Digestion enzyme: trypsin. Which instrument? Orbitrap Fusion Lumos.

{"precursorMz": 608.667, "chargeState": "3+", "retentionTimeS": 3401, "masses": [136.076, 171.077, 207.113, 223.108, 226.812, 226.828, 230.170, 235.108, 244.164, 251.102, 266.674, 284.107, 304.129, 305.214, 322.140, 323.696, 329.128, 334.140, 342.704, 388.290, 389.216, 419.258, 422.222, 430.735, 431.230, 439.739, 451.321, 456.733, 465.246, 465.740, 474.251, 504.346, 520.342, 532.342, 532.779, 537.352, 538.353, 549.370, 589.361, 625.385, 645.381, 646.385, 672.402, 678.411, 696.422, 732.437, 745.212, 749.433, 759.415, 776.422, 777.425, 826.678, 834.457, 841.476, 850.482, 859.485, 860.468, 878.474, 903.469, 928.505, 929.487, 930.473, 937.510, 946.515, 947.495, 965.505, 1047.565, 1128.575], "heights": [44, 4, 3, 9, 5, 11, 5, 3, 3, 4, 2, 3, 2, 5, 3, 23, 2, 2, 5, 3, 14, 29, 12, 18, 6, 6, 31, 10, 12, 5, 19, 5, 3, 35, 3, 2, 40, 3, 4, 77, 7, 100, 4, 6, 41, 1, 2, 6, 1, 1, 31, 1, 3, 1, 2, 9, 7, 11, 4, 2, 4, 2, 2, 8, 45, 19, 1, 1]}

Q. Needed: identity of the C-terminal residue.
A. Lysine (K)

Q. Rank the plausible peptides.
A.
1. [+304.2071]-NINMTSYASSK[+304.2071] 0.99

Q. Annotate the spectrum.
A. 451.321 [y1], 538.353 [y2], 625.385 [y3], 696.422 [y4], 859.485 [y5], 946.515 [y6], 1047.565 [y7], 419.258 [b1], 532.342 [b2], 646.385 [b3], 777.425 [b4], 878.474 [b5], 965.505 [b6], 1128.575 [b7], 520.342 [y2-18], 678.411 [y4-18], 841.476 [y5-18], 928.505 [y6-18], 929.487 [y6-17], 465.246 [y6-17^2], 759.415 [b4-18], 860.468 [b5-18], 947.495 [b6-18], 504.346 [a2], 749.433 [a4], 850.482 [a5], 937.510 [a6], 207.113 [internal-YA-28], 223.108 [internal-SY-28], 235.108 [internal-YA], 251.102 [internal-SY], 304.129 [internal-SYA-18], 322.140 [internal-SYA], 136.076 [immonium Y], 305.214 [whole tag]